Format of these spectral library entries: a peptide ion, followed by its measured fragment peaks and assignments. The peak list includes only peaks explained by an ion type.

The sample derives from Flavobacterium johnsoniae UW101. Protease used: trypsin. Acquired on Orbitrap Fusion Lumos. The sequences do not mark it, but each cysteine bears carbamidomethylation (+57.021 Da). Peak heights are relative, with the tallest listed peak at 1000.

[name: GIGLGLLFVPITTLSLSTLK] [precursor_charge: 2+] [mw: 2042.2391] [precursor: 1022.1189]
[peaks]
171.11 → 195 (b2)
228.13 → 553 (b3)
284.20 → 150 (internal-IGL)
312.19 → 224 (internal-PIT)
313.22 → 252 (a4)
341.22 → 189 (b4)
370.24 → 352 (a5)
398.24 → 367 (b5)
448.27 → 256 (y4)
483.33 → 436 (a6)
493.31 → 305 (b6-H2O)
511.32 → 325 (b6)
648.39 → 324 (y6)
1173.70 → 1000 (y11)
1272.77 → 354 (y12)
1419.84 → 201 (y13)
$$$$
Assignment confidence: 99%

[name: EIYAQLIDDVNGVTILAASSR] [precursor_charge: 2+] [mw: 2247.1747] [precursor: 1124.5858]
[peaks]
175.12 → 77 (y1)
200.10 → 114 (internal-AQ)
207.11 → 71 (internal-YA-CO)
214.15 → 35 (internal-QL-CO)
215.14 → 160 (a2)
225.12 → 48 (b2-H2O)
235.11 → 143 (internal-YA)
242.15 → 54 (internal-QL)
243.13 → 240 (b2)
262.15 → 38 (y2)
277.15 → 36 (internal-IY)
313.19 → 76 (internal-AQL)
348.19 → 34 (internal-IYA)
349.18 → 90 (y3)
363.16 → 230 (internal-YAQ)
388.18 → 224 (b3-H2O)
406.20 → 129 (b3)
420.22 → 117 (y4)
459.22 → 108 (b4-H2O)
476.25 → 97 (internal-IYAQ)
477.23 → 68 (b4)
491.25 → 157 (y5)
587.28 → 52 (b5-H2O)
588.27 → 33 (b5-NH3)
604.34 → 162 (y6)
605.29 → 85 (b5)
700.36 → 46 (b6-H2O)
717.42 → 82 (y7)
718.37 → 94 (b6)
818.47 → 166 (y8)
917.54 → 36 (y9)
974.56 → 151 (y10)
1071.57 → 52 (y11-NH3)
1088.60 → 220 (y11)
1187.67 → 432 (y12)
1285.67 → 34 (y13-NH3)
1302.69 → 384 (y13)
1399.71 → 61 (y14-H2O)
1400.69 → 165 (y14-NH3)
1417.72 → 1000 (y14)
1512.79 → 42 (y15-H2O)
1513.78 → 47 (y15-NH3)
1530.80 → 442 (y15)
1643.88 → 147 (y16)
1754.92 → 42 (y17-NH3)
$$$$
Assignment confidence: 99%

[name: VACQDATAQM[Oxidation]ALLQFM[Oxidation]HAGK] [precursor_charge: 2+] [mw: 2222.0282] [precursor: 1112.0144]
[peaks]
171.11 → 229 (b2)
204.13 → 194 (y2)
275.17 → 456 (y3)
315.13 → 186 (internal-QDA)
331.14 → 592 (b3)
360.13 → 259 (internal-ACQ)
394.22 → 138 (y4-H2O)
404.12 → 1000 (internal-CQD)
412.23 → 861 (y4)
459.20 → 135 (b4)
475.16 → 656 (internal-ACQD)
495.26 → 438 (y5-CH4SO)
556.21 → 150 (b5-H2O)
559.26 → 495 (y5)
574.22 → 361 (b5)
642.33 → 657 (y6-CH4SO)
645.26 → 152 (b6)
706.33 → 490 (y6)
728.30 → 245 (b7-H2O)
770.39 → 416 (y7-CH4SO)
799.34 → 164 (b8-H2O)
834.38 → 469 (y7)
883.47 → 609 (y8-CH4SO)
947.47 → 594 (y8)
996.55 → 368 (y9-CH4SO)
1060.55 → 330 (y9)
1067.59 → 445 (y10-CH4SO)
1131.59 → 369 (y10)
1214.62 → 625 (y11-CH4SO)
1342.68 → 315 (y12-CH4SO)
1389.65 → 151 (b13)
1413.71 → 540 (y13-CH4SO)
1477.71 → 143 (y13)
1585.80 → 181 (y15-CH4SO)
$$$$
Assignment confidence: 99%